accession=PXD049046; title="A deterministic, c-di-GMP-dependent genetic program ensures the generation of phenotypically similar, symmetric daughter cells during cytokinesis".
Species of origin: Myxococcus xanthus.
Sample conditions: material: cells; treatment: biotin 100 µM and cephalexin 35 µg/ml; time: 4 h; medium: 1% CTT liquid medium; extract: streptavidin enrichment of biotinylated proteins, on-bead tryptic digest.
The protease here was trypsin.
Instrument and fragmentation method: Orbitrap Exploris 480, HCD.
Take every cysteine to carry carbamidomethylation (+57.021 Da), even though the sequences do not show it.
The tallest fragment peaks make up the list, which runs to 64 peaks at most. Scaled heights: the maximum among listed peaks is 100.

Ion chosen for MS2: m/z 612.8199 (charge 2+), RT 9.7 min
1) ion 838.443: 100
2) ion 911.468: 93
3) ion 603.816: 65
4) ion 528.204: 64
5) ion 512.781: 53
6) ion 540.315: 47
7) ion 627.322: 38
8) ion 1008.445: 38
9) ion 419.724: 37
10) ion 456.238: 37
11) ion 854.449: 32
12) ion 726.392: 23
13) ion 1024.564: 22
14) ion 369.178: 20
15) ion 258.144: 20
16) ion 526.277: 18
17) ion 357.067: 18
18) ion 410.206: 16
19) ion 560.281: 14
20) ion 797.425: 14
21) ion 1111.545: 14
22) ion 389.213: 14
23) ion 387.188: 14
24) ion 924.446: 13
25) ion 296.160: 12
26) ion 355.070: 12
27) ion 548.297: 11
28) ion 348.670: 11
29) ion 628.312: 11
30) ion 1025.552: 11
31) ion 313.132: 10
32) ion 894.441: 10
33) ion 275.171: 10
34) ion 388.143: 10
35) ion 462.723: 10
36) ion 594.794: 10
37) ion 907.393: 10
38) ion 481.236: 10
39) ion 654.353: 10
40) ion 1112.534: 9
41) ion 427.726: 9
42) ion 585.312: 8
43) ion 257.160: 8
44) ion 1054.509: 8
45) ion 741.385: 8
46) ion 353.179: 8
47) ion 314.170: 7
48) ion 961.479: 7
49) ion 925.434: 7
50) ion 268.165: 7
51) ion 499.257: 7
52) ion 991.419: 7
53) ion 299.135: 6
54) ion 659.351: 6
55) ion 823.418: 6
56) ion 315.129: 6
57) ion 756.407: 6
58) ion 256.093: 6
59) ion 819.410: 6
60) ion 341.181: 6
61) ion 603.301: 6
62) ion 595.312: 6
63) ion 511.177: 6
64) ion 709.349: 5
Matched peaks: 257.160 = y2-H2O, 258.144 = y2-NH3, 275.171 = y2, 296.160 = b3-H2O, 314.170 = b3, 353.179 = b4-H2O, 389.213 = y3, 410.206 = b5-H2O, 427.726 = y8(2+), 456.238 = y9(2+), 481.236 = b6-H2O, 499.257 = b6, 512.781 = y10(2+), 526.277 = y4, 548.297 = y11(2+), 603.816 = p-H2O(2+), 627.322 = y5, 726.392 = y6, 797.425 = y7, 854.449 = y8, 894.441 = y9-NH3, 911.468 = y9, 1024.564 = y10
Possible identities:
1) EALGGAVTHNQK (prob. 99%)
Elemental formula: C51H85N17O18 | Precursor error: -0.5 ppm | Stretches of unproven order: Q11-K12
Probable second peptide in the scan: IGSEPSNPPAGAK, charge 2, m/z 612.82; its peaks: 387.188 = b4, 540.315 = y6, 654.353 = y7, 741.385 = y8, 838.443 = y9, 1054.509 = y11, 1111.545 = y12